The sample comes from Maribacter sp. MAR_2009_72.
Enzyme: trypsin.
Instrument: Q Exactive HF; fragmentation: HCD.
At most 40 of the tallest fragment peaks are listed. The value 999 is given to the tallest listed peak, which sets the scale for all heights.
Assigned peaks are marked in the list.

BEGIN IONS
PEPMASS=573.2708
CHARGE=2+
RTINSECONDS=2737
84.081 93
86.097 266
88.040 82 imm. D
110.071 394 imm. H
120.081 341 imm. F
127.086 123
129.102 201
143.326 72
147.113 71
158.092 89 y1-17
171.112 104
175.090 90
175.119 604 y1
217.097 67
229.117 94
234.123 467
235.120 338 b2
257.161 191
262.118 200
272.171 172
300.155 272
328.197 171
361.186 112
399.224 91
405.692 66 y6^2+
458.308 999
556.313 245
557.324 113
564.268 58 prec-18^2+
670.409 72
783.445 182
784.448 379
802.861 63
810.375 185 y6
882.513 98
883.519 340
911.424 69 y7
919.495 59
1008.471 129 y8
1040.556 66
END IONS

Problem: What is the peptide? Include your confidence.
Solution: HPTPEDFFR
Conf.: 0.99